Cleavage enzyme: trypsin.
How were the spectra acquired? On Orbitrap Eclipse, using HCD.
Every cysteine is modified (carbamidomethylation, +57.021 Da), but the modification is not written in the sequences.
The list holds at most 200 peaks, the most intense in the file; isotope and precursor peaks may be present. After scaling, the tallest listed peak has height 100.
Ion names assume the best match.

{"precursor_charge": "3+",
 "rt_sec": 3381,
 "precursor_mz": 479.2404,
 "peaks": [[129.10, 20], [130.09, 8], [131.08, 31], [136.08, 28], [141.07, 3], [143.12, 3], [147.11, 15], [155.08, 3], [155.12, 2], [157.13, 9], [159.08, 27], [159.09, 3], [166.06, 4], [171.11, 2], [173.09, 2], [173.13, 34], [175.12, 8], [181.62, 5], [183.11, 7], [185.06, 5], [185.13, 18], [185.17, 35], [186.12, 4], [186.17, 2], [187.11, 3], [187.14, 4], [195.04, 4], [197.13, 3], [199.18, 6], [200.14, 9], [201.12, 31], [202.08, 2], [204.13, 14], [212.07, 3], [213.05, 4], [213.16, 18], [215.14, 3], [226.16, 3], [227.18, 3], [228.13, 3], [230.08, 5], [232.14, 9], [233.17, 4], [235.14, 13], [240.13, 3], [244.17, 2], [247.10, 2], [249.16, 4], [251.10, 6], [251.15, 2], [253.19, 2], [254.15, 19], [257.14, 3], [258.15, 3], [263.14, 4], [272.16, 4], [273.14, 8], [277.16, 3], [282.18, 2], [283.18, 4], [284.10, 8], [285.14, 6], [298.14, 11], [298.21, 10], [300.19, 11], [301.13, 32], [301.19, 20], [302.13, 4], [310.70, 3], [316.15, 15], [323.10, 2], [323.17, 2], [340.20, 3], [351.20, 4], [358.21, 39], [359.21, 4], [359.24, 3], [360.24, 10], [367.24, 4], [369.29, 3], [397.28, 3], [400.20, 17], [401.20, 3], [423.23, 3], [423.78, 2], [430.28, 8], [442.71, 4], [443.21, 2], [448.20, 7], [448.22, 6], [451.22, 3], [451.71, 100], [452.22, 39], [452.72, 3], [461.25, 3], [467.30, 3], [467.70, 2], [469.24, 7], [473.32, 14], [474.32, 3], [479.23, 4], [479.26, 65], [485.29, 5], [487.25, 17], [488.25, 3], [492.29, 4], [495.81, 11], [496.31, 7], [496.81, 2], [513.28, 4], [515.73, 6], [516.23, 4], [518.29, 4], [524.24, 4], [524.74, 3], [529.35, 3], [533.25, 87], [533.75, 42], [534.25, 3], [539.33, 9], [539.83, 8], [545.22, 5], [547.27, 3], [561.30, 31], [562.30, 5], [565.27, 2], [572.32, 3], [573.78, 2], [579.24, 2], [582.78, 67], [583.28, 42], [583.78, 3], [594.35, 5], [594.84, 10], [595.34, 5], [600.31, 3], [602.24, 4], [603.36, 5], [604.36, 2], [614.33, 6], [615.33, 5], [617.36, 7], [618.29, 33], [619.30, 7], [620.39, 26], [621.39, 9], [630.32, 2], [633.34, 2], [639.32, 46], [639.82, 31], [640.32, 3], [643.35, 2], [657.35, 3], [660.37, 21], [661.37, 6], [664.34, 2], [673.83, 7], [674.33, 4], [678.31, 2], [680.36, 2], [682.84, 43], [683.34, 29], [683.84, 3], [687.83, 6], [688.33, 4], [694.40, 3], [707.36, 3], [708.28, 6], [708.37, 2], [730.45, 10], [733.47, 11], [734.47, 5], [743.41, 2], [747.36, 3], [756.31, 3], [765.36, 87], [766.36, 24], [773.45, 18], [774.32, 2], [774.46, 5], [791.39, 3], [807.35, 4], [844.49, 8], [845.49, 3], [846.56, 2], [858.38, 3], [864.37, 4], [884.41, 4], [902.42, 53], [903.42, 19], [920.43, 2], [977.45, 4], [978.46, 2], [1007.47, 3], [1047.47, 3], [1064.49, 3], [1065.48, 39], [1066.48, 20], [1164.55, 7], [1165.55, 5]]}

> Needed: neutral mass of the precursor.
Using (m/z − 1.00728) × 3, the mass is 1434.699 Da.

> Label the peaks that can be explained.
y1 +K 147.11
y2 +G 204.13
y3 +P 301.19
y4 +G 358.21
y5 +E 487.25
y6 +M 618.29
y7 +F 765.36
y8 +H 902.42
y8(2+) 451.71
y9 +Y 1065.48
y9(2+) 533.25
y10 +V 1164.55
y10(2+) 582.78
y11(2+) +L 639.32
y12(2+) +S 682.84
b2 +AS 159.08
b3 +L 272.16
y1-H2O 129.10
y1-NH3 130.09
y2-H2O 186.12
y2-NH3 187.11
y3-H2O 283.18
y4-H2O 340.20
y5-H2O 469.24
y8-H2O 884.41
y8-H2O(2+) 442.71
y9-H2O 1047.47
y9-H2O(2+) 524.24
y10-H2O(2+) 573.78
y11-H2O(2+) 630.32
y12-H2O(2+) 673.83
b2-H2O 141.07
b3-H2O 254.15
a2 131.08
a3 244.17
internal GP 155.08
internal SL-CO 173.13
internal SL-H2O 183.11
internal LV-CO 185.17
internal SL 201.12
internal LV 213.16
internal VY-CO 235.14
internal HF-CO 257.14
internal VY 263.14
internal YH-CO 273.14
internal SLV-H2O 282.18
internal HF 285.14
internal SLV 300.19
internal YH 301.13
internal VYH 400.20
internal YHF 448.20
internal LVYH 513.28
internal HFME 545.22
internal VYHF 547.27
internal YHFM 579.24
imm. Y 136.08
internal LV-CO M+1 186.17
internal YH M+1 302.13
y4 M+1 359.21
internal VYH M+1 401.20
y8-H2O(2+) M+1 443.21
y8(2+) M+1 452.22
y8(2+) M+2 452.72
y5 M+1 488.25
y9(2+) M+1 533.75
y9(2+) M+2 534.25
y10(2+) M+1 583.28
y10(2+) M+2 583.78
y6 M+1 619.30
y11(2+) M+1 639.82
y11(2+) M+2 640.32
y12-H2O(2+) M+1 674.33
y12(2+) M+1 683.34
y12(2+) M+2 683.84
y7 M+1 766.36
y8 M+1 903.42
y9 M+1 1066.48
y10 M+1 1165.55

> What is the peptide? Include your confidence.
ASLVYHFMEGPGK
How sure: near certain
Probable co-eluting peptide: IALVITDGR/2 at m/z 479.29, with y1 175.12, b2 185.13, y2 232.14, b3 298.21, b4 397.28, y4 448.22, y5 561.30, y6 660.37, y7 773.45, y8 844.49